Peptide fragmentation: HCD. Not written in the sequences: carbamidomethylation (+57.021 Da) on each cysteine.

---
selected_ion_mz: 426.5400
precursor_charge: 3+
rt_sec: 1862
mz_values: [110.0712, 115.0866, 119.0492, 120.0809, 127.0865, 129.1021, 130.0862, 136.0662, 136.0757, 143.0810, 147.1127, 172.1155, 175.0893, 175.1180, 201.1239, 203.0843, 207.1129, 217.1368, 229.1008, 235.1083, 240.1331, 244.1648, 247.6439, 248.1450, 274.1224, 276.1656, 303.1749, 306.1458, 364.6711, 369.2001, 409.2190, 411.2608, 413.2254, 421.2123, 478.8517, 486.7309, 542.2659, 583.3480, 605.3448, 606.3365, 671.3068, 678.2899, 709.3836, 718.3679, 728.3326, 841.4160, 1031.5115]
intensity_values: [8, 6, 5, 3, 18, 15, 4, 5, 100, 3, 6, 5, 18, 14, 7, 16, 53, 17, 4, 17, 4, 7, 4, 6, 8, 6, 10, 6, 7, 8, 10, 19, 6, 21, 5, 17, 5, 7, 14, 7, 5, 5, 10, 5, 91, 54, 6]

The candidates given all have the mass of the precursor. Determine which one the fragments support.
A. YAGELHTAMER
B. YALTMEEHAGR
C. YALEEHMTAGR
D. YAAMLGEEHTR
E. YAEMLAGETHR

Option D. The number of matched b and y ions is 3 for A, 3 for B, 3 for C, 13 for D and 5 for E.

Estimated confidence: 0.90
Assigned peaks: 110.07 -> imm(H) | 115.09 -> int AA-CO | 136.08 -> imm(Y) | 143.08 -> int AA | 175.09 -> int AM-CO | 175.12 -> y1 | 203.08 -> int AM | 207.11 -> y3++ | 235.11 -> b2 | 274.12 -> int AAM | 276.17 -> y2 | 306.15 -> b3 | 364.67 -> y6++ | 413.23 -> y3 | 421.21 -> y7++ | 486.73 -> y8++ | 542.27 -> y4 | 671.31 -> y5 | 728.33 -> y6 | 841.42 -> y7